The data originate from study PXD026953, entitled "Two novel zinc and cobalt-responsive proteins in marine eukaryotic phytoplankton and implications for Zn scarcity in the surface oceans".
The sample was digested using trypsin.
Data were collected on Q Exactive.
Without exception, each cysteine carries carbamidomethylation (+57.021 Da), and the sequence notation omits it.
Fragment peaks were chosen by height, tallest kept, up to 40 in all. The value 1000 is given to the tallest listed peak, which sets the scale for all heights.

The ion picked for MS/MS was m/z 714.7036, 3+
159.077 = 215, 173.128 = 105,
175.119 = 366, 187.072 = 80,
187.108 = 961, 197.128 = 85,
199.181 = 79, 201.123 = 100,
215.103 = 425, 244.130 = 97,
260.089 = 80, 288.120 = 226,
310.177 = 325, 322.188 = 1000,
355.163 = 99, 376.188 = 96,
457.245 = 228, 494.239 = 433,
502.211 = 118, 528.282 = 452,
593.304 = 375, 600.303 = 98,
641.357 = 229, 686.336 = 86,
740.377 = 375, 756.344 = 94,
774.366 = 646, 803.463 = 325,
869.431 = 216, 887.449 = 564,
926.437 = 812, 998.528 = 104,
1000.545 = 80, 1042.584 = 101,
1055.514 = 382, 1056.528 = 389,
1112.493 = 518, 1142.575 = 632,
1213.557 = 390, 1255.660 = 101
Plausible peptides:
#1 GADKDSSLLLSGDELIAFYK: 90%
Modifications: none
Molecular formula: C96H152N22O33
Error: -0.1 ppm
Bond coverage: 7 of 19
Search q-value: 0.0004
Order not fixed by the main ion series: G1-L8, S11-G12, D13-I16, Y19-K20
Interpreted peaks: [(260.089, "int SGD"), (310.177, "y(2)"), (355.163, "b(4)-NH3"), (457.245, "y(3)"), (528.282, "y(4)"), (756.344, "b(8)-H2O"), (774.366, "b(8)"), (869.431, "b(9)-H2O"), (887.449, "b(9)"), (998.528, "y(8)"), (1000.545, "b(10)"), (1142.575, "y(10)"), (1255.660, "y(11)")]
Further peaks fit a co-eluting peptide: DVTGEGEFVGDFR (2+, m/z 714.32): y(1) 175.119, b(2) 215.103, y(2) 322.188, y(4) 494.239, y(5) 593.304, y(6) 740.377, y(8) 926.437, y(11) 1213.557